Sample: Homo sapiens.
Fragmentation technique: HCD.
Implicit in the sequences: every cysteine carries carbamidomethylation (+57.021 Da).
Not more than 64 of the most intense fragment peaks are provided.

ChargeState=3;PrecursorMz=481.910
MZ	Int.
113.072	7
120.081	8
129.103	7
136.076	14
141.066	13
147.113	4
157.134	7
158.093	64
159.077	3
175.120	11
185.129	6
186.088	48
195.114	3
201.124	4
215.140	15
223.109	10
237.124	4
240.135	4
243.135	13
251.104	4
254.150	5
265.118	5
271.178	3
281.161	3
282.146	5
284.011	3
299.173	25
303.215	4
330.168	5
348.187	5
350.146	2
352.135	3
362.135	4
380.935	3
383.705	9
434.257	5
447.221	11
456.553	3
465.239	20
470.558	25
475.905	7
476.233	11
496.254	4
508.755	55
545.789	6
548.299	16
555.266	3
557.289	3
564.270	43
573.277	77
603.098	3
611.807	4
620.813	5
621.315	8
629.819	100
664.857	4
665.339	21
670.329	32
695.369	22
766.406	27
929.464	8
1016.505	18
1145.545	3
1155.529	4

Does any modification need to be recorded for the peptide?
None.

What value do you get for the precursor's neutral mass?
1442.708 Da, found by subtracting 1.00728 from the m/z and multiplying the difference by 3.

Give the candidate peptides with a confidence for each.
1) NALESYTYNIKQ, probability 90%

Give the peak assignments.
y10(2+) 629.819
y9(2+) 573.277
a2 158.093
y8(2+) 508.755
b2 186.088
y9-H2O(2+) 564.270
y6 766.406
b3 299.173
y11(2+) 665.339
y7(2+) 465.239
y8 1016.505
Imm-Y 136.076
y4-NH3(2+) 243.135
p-NH3(3+) 476.233
internal SY-CO 223.109
y6(2+) 383.705
y7 929.464
y10-NH3(2+) 621.315
internal AL-CO 157.134
p-H2O(3+) 475.905
internal AL 185.129
b3-NH3 282.146
y10-H2O(2+) 620.813
internal YT 265.118
internal LES 330.168
internal SY 251.104
internal YT-CO 237.124
b3-H2O 281.161
y9 1145.545
a3 271.178

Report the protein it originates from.
Heat shock-related 70 kDa protein 2 (HSPA2, P54652), residues 543 to 554.

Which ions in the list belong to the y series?
y6, y7, y8, y9, y10 and y11.